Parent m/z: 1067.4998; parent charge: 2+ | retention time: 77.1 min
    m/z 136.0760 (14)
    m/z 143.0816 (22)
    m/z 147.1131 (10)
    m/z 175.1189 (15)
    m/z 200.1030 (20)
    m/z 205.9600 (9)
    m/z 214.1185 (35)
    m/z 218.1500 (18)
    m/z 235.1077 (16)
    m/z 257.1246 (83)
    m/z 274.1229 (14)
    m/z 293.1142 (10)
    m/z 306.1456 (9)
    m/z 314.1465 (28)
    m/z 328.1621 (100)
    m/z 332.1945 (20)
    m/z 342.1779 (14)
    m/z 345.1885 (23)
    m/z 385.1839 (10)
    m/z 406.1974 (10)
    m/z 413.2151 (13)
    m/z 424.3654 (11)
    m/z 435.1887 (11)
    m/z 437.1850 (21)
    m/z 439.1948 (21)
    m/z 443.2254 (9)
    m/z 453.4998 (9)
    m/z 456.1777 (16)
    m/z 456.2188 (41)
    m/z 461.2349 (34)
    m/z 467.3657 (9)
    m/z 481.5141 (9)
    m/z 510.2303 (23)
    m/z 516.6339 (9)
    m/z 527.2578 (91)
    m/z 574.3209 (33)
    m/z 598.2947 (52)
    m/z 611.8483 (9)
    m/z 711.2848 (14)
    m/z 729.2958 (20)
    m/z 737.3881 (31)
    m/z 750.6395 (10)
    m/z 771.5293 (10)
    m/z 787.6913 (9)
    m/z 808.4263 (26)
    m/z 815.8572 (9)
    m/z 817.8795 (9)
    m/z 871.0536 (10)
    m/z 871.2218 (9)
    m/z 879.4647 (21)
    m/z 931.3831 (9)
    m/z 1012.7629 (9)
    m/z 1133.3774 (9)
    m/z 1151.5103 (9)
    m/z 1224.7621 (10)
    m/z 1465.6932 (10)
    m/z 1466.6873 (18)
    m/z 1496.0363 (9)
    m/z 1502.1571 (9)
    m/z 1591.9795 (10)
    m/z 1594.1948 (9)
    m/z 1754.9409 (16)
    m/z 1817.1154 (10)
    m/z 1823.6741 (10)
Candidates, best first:
1) [+43.0058]-VNAQAAAYEYMAAYIENAK, probability 0.99
PTMs: carbamylation on the N-terminus; Molecular formula: C94H140N24O31S; Calculated mass: 2132.9837 Da; Bond coverage: 14 of 18; Organism: Homo sapiens; Order taken from the database: A7-M11
Peak identities: 136.0760 Y immonium, 143.0816 b1+, 147.1131 y1+, 200.1030 AQ internal, 214.1185 AAA internal, 218.1500 y2+, 235.1077 AY internal, 257.1246 b2+, 274.1229 MAA internal, 293.1142 YE internal, 306.1456 AAY internal, 314.1465 NAQ internal, 328.1621 b3+, 332.1945 y3+, 342.1779 AQAA internal, 385.1839 NAQA internal, 406.1974 YIE internal, 435.1887 AAYE internal, 437.1850 YMAA internal, 439.1948 b4-NH3+, 443.2254 y4-H2O+, 456.1777 YEY internal, 456.2188 b4+, 461.2349 y4+, 510.2303 b5-NH3+, 527.2578 b5+, 574.3209 y5+, 598.2947 b6+, 737.3881 y6+, 808.4263 y7+, 879.4647 y8+

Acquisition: The sample comes from Homo sapiens. Conditions of this sample: clinical group: histologically normal; time: adult; material: monocytes; extract: basic reversed-phase peptide fractionation; method: basic reversed-phase fractionation, LTQ Orbitrap Elite; fraction: 23. enzyme=trypsin. Fragmentation = HCD.